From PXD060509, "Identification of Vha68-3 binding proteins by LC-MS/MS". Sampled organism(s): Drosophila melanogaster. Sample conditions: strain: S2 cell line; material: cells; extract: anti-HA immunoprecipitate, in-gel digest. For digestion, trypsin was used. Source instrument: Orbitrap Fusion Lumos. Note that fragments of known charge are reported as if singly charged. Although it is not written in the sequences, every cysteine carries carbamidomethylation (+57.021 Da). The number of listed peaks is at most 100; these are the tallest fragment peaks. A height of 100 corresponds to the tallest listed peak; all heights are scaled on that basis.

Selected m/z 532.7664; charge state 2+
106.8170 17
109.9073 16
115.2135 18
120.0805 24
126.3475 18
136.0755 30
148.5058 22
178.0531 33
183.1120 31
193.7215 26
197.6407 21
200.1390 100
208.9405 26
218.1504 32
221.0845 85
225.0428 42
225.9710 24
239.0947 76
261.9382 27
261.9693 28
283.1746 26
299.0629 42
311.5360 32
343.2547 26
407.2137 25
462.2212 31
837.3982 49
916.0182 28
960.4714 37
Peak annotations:
y2+	218.1504
y4+	462.2212
y7+	837.3982
a2+	200.1390
imm(F)	120.0805
Proposed sequence: NLDFLEDAK (0.90)
Elemental formula: C47H73N11O17 | Calculated monoisotopic mass: 1063.5186 Da | Mass error: -0.3 ppm | Share of listed intensity explained: 24% | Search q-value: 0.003 | Protein: Probable rRNA-processing protein EBP2 homolog (CG1542, Q9V9Z9) | Protein positions: 225-233 | Measured neutral mass: 1063.518 Da